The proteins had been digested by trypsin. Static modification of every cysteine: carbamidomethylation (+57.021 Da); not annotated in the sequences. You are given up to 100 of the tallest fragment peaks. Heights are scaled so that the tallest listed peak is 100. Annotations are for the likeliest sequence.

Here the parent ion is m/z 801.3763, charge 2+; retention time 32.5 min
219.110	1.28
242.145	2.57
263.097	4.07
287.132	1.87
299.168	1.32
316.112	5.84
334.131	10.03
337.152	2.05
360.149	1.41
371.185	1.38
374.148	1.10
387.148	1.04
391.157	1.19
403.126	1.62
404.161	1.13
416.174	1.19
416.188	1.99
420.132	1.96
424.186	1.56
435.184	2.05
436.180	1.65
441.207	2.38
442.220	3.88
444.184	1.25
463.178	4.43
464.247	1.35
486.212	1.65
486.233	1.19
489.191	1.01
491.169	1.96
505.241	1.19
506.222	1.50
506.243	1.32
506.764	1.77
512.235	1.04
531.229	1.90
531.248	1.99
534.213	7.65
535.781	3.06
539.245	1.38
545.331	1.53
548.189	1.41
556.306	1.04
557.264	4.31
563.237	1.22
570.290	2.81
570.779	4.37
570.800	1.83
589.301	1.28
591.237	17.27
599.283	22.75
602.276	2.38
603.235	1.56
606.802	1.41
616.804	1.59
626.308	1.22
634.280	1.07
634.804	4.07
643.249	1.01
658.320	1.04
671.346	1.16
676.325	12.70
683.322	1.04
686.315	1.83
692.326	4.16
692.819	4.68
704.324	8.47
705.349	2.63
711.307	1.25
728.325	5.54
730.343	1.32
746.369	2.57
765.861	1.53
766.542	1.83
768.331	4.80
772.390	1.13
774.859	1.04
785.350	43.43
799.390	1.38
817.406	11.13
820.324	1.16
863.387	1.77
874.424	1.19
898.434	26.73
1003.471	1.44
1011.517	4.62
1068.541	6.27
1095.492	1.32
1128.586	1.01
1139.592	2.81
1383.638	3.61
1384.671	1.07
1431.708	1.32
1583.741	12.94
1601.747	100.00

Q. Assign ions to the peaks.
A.
  219.110 b2
  287.132 y2-NH3
  316.112 int(DEA)
  424.186 y3-NH3
  435.184 a4
  441.207 y8-NH3²⁺
  463.178 b4
  506.222 a5
  534.213 b5
  570.290 y11²⁺
  591.237 b6
  599.283 y5
  626.308 y12-NH3²⁺
  634.804 y12²⁺
  676.325 a7
  683.322 y13-H2O²⁺
  686.315 b7-H2O
  692.326 y13²⁺
  704.324 b7
  711.307 y6-NH3
  728.325 y6
  765.861 y14²⁺
  768.331 y7-NH3
  785.350 y7
  799.390 b8-H2O
  817.406 b8
  874.424 b9
  898.434 y8
  1003.471 b10
  1011.517 y9
  1068.541 y10
  1139.592 y11
  1383.638 y13
  1601.747 prec

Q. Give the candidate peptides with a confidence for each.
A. {"AFDEAGLIGEGTHER": 0.99}